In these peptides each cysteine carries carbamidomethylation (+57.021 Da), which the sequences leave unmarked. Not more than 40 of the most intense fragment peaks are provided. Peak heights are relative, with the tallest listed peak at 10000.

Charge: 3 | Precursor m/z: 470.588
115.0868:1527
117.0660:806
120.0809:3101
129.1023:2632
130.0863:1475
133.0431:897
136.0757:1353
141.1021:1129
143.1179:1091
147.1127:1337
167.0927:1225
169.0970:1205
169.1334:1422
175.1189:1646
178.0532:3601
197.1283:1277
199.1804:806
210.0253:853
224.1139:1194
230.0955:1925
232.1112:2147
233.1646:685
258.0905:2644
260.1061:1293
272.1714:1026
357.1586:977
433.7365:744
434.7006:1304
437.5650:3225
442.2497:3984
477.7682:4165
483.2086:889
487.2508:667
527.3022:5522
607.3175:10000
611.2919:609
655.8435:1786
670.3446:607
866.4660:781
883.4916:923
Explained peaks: 607.3175 is y10++, 527.3022 is y9++, 477.7682 is y8++, 442.2497 is y7++, 437.5650 is y11+++, 258.0905 is int PC, 232.1112 is int CV-CO, 230.0955 is int PC-CO, 655.8435 is y11++, 175.1189 is y1, 169.1334 is a2, 260.1061 is int CV, 197.1283 is b2, 169.0970 is int AP, 141.1021 is int AP-CO, 272.1714 is y2, 357.1586 is b3, 883.4916 is y7, 133.0431 is Imm-C(cam), 866.4660 is y7-NH3, 433.7365 is y7-NH3++, 670.3446 is y5-NH3
Suggested sequence: VPCVAPVVCRPR
Posterior probability: 0.99
Chemical formula: C60H104N20O15S2
Intensity explained: 66%
Bonds covered: 7 of 11
Measured neutral mass: 1408.742 Da
Order not shown by the fragments: P6-R10

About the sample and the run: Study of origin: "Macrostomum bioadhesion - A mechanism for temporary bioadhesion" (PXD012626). Source organism: Macrostomum lignano. Sample conditions: strain: DV1; material: adhesive footprints. Enzyme used for proteolysis: trypsin. Tandem mass spectra were obtained on Q Exactive by means of HCD fragmentation.